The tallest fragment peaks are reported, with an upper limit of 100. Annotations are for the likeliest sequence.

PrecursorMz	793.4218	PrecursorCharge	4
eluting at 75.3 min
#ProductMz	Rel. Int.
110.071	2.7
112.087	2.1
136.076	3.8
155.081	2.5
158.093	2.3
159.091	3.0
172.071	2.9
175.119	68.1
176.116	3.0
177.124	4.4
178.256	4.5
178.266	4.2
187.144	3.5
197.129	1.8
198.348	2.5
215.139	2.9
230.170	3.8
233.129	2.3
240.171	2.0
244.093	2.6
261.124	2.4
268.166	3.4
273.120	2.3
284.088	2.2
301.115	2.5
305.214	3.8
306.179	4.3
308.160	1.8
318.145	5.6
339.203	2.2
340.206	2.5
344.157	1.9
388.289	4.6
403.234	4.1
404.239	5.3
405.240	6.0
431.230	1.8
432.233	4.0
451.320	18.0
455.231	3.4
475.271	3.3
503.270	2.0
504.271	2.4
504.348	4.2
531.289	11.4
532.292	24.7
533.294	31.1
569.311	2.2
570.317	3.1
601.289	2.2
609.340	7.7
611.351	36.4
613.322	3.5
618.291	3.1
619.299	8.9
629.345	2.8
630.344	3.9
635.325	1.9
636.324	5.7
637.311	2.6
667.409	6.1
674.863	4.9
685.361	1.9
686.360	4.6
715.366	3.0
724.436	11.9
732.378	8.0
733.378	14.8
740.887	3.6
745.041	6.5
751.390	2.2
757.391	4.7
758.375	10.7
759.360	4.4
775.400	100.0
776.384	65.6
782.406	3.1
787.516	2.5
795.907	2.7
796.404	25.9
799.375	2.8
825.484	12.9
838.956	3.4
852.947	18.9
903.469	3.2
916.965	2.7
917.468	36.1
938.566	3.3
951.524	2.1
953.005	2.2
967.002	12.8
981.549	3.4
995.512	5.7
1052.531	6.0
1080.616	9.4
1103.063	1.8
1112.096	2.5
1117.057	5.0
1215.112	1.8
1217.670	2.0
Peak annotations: 110.071 (Imm-H); 136.076 (Imm-Y); 159.091 (Imm-W); 301.115 (int GNE); 305.214 (intact tag); 306.179 (y2^2+); 404.239 (y4-H2O^2+); 451.320 (y1); 504.348 (b2); 609.340 (b7^2+); 611.351 (y2); 667.409 (b3); 674.863 (b8^2+); 724.436 (y3); 732.378 (b9^2+); 745.041 (b16^3+); 796.404 (b10^2+); 825.484 (y4); 852.947 (b11^2+); 903.469 (y13-NH3^2+); 917.468 (b12^2+); 938.566 (y5); 967.002 (b13^2+); 981.549 (b5); 995.512 (b14^2+); 1052.531 (b15^2+); 1080.616 (b6); 1117.057 (b16^2+); 1215.112 (b18-H2O^2+); 1217.670 (b7)
Suggested sequence: K(tmtpro)AYWQVHMDQLEVGNELTLC(cam)K(tmtpro)
Estimated confidence: moderate
Alternative assignments: (tmtpro)-KAYWQVHMDQLEVGNELTLC(cam)K(tmtpro) (very low)
Precursor neutral mass: 3169.658 Da

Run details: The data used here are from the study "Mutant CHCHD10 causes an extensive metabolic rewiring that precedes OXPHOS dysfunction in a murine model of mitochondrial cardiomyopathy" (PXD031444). The sample was obtained from Mus musculus. Conditions of this sample: material: heart. The proteins were cleaved with trypsin. The spectra come from Orbitrap Fusion Lumos, and fragmentation was by HCD.